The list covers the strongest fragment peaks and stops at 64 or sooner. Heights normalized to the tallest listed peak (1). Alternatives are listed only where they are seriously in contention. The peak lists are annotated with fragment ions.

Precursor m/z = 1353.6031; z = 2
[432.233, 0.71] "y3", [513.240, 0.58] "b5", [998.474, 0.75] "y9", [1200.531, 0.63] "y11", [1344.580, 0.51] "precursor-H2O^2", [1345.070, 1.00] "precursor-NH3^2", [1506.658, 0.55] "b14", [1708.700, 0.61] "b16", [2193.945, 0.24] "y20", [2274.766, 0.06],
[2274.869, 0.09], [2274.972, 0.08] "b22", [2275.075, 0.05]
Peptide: GSRPDANNTFFPSDSDGSAVHDWAR
Certainty: 0.60
Other candidates: something unlisted (prob. 0.40)

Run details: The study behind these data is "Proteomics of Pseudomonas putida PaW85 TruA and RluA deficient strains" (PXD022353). In terms of species, the sample is from Pseudomonas putida KT2440. Sample conditions: strain: PaW85 (KT2440 isogenic); material: whole cells; genotype: wild type; medium: M9 glucose + casamino acids; time: mid-log phase. Cleavage enzyme: trypsin. Instrument used: LTQ Orbitrap XL.